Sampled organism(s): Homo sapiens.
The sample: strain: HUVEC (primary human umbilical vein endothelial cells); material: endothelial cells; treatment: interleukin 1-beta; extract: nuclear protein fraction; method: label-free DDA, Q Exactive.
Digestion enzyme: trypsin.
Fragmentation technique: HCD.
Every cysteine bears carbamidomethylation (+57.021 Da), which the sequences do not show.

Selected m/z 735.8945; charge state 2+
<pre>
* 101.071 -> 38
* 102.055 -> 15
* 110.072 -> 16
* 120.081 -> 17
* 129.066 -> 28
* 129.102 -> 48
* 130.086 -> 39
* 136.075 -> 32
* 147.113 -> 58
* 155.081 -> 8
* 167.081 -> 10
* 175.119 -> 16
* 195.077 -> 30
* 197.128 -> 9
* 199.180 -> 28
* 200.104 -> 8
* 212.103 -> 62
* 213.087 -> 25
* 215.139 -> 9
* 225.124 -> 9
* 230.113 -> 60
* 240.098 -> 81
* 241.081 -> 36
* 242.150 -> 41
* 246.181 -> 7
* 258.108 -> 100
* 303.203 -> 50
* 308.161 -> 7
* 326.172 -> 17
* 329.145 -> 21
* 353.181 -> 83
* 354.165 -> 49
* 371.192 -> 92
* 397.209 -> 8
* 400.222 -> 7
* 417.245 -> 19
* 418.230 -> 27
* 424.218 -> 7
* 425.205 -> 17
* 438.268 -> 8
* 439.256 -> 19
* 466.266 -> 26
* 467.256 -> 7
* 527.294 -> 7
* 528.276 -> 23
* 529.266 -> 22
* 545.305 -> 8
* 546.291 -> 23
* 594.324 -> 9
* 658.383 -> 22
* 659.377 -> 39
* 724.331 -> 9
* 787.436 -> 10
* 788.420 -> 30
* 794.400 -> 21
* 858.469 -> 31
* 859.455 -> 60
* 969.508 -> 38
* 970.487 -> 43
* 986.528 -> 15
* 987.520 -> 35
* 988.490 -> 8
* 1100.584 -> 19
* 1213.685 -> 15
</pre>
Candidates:
  QELIQAEIQN[Deamidated]GVK - strong
Mods: deamidation on N10
Precursor mass error: +1.3 ppm
Matched intensity: 70%
Bond coverage: 11 of 12
From protein: Aminoacyl tRNA synthase complex-interacting multifunctional protein 1 (AIMP1, Q12904)
Fragment ions:
101.071 → a1
102.055 → immonium E
129.102 → y1-H2O
130.086 → y1-NH3
147.113 → y1
200.104 → internal-QA
230.113 → a2
240.098 → b2-H2O
241.081 → b2-NH3
242.150 → internal-IQ
246.181 → y2
258.108 → b2
303.203 → y3
329.145 → internal-QAE
353.181 → b3-H2O
354.165 → b3-NH3
371.192 → b3
400.222 → y4-H2O
418.230 → y4
466.266 → b4-H2O
467.256 → b4-NH3
529.266 → y5-NH3
546.291 → y5
594.324 → b5-H2O
659.377 → y6
788.420 → y7
794.400 → b7-H2O
859.455 → y8
969.508 → y9-H2O
970.487 → y9-NH3
987.520 → y9
1100.584 → y10
1213.685 → y11